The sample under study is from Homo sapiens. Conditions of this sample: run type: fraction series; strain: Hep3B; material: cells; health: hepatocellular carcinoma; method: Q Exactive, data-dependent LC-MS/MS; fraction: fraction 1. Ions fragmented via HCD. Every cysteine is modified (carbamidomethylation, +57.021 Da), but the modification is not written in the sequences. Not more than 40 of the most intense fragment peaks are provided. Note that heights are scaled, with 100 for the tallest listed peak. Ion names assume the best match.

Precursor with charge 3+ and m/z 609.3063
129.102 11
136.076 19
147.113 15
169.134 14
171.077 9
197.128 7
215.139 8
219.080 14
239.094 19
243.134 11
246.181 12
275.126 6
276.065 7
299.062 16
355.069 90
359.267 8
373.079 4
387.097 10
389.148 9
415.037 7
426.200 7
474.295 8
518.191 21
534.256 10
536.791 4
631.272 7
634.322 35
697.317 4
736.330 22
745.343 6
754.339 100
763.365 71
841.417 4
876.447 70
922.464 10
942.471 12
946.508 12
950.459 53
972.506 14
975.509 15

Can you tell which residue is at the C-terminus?
K, lysine.

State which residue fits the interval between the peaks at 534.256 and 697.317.
The spacing comes out at 163.061. That corresponds to tyrosine (Y), residue mass 163.063.

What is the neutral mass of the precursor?
The m/z less the proton mass (1.00728), all multiplied by 3, is 1824.897 Da.

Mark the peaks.
- 147.113: y1
- 246.181: y2
- 359.267: y3
- 474.295: y4
- 634.322: y5
- 763.365: y6
- 876.447: y7
- 975.509: y8
- 536.791: y9^2
- 534.256: b4
- 697.317: b5
- 754.339: b6
- 426.200: b7^2
- 950.459: b8
- 129.102: y1-H2O
- 736.330: b6-H2O
- 922.464: a8
- 169.134: int PV-CO
- 197.128: int PV
- 215.139: int IE-CO
- 243.134: int IE
- 276.065: int CD
- 389.148: int CDI
- 518.191: int IECD
- 136.076: immonium Y

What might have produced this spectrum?
KFEEYGPVIECDIVK, 99%

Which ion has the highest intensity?
mz=754.339; ion=b6; description=the first 6 residues (KFEEYG), charge 1+

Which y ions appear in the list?
y1, y2, y3, y4, y5, y6, y7, y8 and y9.